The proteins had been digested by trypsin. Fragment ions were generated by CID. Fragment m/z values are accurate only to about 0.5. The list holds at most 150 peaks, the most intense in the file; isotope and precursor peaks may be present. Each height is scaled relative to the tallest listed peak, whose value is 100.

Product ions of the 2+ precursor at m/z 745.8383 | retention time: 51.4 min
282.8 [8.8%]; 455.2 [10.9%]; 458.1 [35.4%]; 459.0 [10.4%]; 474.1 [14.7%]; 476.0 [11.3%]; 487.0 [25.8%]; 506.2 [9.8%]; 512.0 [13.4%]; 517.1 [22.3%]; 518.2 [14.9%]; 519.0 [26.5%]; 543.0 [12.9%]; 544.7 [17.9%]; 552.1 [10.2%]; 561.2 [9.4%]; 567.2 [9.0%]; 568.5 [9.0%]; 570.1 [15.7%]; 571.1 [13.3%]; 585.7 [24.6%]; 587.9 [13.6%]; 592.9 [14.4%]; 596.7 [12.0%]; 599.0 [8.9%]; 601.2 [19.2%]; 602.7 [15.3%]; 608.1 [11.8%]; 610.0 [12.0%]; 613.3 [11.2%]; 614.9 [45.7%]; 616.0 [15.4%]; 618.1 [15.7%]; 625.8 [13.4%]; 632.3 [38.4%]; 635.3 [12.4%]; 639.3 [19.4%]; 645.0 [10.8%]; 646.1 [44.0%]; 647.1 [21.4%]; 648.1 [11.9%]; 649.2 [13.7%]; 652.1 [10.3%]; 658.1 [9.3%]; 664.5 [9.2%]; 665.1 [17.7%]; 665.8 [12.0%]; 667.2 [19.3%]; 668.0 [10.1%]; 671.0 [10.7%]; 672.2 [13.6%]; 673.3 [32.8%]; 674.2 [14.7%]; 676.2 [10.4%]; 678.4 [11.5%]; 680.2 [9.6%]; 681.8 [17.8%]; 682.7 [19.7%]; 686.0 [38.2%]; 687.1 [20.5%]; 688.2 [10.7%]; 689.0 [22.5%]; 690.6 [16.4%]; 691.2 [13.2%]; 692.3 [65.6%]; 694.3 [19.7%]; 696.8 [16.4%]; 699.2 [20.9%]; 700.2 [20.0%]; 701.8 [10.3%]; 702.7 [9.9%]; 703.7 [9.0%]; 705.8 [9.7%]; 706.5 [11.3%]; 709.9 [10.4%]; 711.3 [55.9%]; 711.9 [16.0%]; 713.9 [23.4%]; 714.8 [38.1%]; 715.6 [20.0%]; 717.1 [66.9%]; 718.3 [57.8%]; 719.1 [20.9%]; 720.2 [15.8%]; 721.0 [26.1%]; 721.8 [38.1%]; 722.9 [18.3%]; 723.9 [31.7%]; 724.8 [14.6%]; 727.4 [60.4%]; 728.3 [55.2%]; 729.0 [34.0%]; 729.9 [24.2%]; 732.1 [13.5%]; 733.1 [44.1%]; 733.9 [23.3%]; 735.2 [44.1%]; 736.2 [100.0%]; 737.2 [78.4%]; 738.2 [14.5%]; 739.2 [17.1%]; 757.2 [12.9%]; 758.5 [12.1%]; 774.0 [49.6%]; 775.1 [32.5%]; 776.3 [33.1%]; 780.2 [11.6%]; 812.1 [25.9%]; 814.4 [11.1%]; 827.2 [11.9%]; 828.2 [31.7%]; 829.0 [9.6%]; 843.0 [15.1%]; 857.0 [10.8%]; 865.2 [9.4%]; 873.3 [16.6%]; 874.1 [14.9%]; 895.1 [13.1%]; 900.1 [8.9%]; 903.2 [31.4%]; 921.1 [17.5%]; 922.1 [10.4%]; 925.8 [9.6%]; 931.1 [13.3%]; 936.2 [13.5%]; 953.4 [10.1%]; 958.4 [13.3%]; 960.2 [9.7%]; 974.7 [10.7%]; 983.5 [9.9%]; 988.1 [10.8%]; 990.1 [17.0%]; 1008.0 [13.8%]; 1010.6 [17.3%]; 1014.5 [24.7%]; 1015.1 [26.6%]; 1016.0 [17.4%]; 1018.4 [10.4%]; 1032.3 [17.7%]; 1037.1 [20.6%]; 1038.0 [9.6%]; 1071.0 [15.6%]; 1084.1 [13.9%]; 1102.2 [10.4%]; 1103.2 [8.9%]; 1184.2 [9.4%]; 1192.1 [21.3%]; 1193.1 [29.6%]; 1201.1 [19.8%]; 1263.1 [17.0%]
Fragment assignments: 517.1: y4, 570.1: b5-H2O, 587.9: b5, 632.3: y10++, 646.1: y5, 647.1: y5 iso1, 717.1: y6, 774.0: b6, 827.2: b7-H2O, 903.2: y7, 1032.3: y8
First choice: NLAC(+57.02)EWAEDNIR
Match probability: 0.99
PTMs: carbamidomethylation on C4; Theoretical neutral mass: 1489.6620 Da; Mass error: +0.0 ppm; Bond coverage: 6 of 11; Neutral mass: 1489.662 Da; Stretches of unproven order: N1-L2, A3-C4, D9-R12